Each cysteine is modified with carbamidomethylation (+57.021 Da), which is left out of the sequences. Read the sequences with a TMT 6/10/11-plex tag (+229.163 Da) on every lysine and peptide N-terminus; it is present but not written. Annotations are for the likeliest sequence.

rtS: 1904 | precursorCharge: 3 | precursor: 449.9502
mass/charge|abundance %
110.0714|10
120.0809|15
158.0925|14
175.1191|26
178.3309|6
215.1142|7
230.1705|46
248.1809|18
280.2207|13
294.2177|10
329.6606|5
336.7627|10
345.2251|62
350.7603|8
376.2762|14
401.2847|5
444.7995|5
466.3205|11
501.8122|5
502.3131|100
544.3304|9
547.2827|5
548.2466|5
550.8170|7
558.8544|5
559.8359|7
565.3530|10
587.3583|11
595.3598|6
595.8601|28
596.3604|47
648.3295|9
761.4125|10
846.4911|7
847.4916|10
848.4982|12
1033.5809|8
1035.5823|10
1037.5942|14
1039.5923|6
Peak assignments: 175.12 -> y1, 345.23 -> y3, 547.28 -> y5, 648.33 -> y6, 761.41 -> y7, 294.22 -> b1 2+, 350.76 -> b2 2+, 401.28 -> b3 2+, 444.80 -> b4 2+, 502.31 -> b5 2+, 558.85 -> b6 2+, 158.09 -> y1-NH3, 215.11 -> y2-NH3, 230.17 -> whole tag
Sequence: KLTSDLGR
Confidence: very strong, 99%
Modifications: only the fixed ones; Molecular formula: C53[13C]8H108N14[15N]2O17; Precursor error: +0.0 ppm; Share of listed intensity explained: 50%; Backbone bonds with an ion: 7 of 7; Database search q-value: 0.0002; Species: Homo sapiens; Observed mass: 1346.829 Da; Order taken from the database: none

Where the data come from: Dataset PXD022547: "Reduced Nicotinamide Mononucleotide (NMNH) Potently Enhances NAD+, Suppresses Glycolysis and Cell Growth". Species: Homo sapiens. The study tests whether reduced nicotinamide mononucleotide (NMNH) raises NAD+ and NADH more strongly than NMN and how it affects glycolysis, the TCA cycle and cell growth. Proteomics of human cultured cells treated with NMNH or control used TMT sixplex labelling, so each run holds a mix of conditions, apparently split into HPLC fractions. Conditions of this sample: material: cultured cells. The digest was prepared with trypsin. Instrument and fragmentation method: Orbitrap Fusion Lumos, HCD.